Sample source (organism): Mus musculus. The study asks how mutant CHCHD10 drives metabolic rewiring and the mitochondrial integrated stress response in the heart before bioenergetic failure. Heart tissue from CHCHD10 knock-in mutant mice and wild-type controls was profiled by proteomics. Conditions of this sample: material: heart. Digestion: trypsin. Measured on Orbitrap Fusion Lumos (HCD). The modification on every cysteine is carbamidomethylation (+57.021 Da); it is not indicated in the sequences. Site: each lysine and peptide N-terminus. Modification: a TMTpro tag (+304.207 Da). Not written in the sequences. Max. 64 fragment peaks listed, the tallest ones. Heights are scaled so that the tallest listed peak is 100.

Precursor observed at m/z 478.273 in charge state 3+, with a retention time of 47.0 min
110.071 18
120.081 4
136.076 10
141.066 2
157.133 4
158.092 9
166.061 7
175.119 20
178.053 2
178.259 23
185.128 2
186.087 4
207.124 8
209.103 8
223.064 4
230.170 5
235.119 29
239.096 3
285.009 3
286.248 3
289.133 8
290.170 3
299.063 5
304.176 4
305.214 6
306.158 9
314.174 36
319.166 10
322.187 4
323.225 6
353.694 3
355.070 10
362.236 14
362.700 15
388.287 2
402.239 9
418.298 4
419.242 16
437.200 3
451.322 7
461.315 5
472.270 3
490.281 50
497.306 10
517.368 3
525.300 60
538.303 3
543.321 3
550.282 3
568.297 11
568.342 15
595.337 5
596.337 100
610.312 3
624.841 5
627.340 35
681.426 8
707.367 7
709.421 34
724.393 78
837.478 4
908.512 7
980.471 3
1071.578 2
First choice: GYALPHAIMR
ID confidence: confident
Also possible: none close
Modifications: only the fixed ones; Formula: C59[13C]7H106N16[15N]2O15S; Calculated monoisotopic mass: 1431.7981 Da; Explained intensity: 79%; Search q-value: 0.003; Neutral mass: 1431.797 Da; Residues the ladder does not order: none
Peak assignments: 110.071 [imm. H]; 136.076 [imm. Y]; 157.133 [internal AL-CO]; 158.092 [y1-NH3]; 175.119 [y1]; 185.128 [internal AL]; 207.124 [internal PH-CO]; 209.103 [internal HA]; 235.119 [internal PH]; 289.133 [y2-NH3]; 305.214 [intact tag]; 306.158 [y2]; 314.174 [y5^2]; 322.187 [internal HAI]; 362.236 [b1]; 362.700 [y6^2]; 419.242 [y3]; 472.270 [b6^2]; 490.281 [y4]; 497.306 [a2]; 525.300 [b2]; 550.282 [internal PHAIM]; 568.342 [a3]; 596.337 [b3]; 610.312 [y5-NH3]; 627.340 [y5]; 681.426 [a4]; 707.367 [y6-NH3]; 709.421 [b4]; 724.393 [y6]; 837.478 [y7]; 908.512 [y8]; 1071.578 [y9]